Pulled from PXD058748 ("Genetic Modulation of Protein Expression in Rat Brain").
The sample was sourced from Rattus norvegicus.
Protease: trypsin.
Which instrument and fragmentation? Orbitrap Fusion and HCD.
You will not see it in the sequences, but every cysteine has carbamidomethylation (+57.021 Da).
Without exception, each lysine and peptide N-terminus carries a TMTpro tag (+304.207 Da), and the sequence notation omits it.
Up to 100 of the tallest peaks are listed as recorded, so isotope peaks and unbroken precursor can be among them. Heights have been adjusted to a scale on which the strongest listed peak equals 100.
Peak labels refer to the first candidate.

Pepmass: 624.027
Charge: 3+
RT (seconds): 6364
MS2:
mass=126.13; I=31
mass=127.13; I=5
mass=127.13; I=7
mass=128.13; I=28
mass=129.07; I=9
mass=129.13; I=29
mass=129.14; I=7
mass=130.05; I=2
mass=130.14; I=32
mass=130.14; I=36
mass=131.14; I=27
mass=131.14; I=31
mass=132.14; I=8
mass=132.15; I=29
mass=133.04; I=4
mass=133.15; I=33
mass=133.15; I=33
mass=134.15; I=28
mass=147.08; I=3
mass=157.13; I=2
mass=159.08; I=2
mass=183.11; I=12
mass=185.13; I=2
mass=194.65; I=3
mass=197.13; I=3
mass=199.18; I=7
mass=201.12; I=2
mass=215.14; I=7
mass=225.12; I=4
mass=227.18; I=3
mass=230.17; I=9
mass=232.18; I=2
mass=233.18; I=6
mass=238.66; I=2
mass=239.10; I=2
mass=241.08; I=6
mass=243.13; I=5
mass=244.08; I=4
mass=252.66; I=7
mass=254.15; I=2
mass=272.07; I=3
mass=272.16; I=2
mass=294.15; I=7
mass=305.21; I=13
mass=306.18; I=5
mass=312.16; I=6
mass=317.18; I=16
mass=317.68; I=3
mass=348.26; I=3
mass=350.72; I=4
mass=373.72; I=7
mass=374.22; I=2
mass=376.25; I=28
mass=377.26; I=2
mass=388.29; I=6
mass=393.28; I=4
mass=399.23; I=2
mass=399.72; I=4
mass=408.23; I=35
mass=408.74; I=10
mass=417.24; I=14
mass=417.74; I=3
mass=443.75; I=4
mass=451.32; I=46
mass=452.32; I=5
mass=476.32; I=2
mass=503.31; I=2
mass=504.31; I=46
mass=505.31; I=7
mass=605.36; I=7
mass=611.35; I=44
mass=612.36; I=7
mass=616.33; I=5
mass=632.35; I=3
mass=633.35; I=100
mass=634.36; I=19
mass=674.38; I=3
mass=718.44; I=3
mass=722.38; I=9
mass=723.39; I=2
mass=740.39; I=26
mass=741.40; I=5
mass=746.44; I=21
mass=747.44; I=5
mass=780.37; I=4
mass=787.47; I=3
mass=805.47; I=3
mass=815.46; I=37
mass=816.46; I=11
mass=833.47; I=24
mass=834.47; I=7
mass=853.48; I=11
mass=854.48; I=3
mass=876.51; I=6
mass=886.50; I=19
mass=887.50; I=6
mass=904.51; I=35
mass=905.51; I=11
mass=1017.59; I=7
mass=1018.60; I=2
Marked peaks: 451.32 y1; 611.35 y2; 306.18 y2²⁺; 740.39 y3; 853.48 y4; 376.25 b1; 504.31 b2; 633.35 b3; 746.44 b4; 833.47 b5; 904.51 b6; 1017.59 b7; 722.38 y3-H2O; 616.33 b3-NH3; 815.46 b5-H2O; 886.50 b6-H2O; 348.26 a1; 476.32 a2; 605.36 a3; 718.44 a4; 805.47 a5; 876.51 a6; 157.13 internal-AL-CO; 159.08 internal-SA; 183.11 internal-LS-H2O; 185.13 internal-AL; 199.18 internal-LL-CO; 201.12 internal-LS; 215.14 internal-EL-CO; 225.12 internal-EL-H2O; 227.18 internal-LL; 243.13 internal-EL; 254.15 internal-LSA-H2O; 272.16 internal-LSA; 133.04 C(cam) immonium; 305.21 tag ion; 126.13 reporter; 127.13 reporter; 127.13 reporter; 128.13 reporter; 129.13 reporter; 129.14 reporter; 130.14 reporter; 130.14 reporter; 131.14 reporter; 131.14 reporter; 132.14 reporter; 132.15 reporter; 133.15 reporter; 133.15 reporter; 134.15 reporter; 377.26 b1 isotope; 452.32 y1 isotope; 505.31 b2 isotope; 612.36 y2 isotope; 634.36 b3 isotope; 723.39 y3-H2O isotope; 741.40 y3 isotope; 747.44 b4 isotope; 816.46 b5-H2O isotope; 834.47 b5 isotope; 854.48 y4 isotope; 887.50 b6-H2O isotope; 905.51 b6 isotope; 1018.60 b7 isotope
Hits:
- AQELSALLECK	secure, 99%
Intensity explained: 84%
Protein: Haloacid dehalogenase like hydrolase domain containing 5 (Hdhd5, D3ZQB6)
Position in protein: 142-152
Organism: Rattus norvegicus
Neutral mass: 1869.059 Da
Residues the ladder does not order: none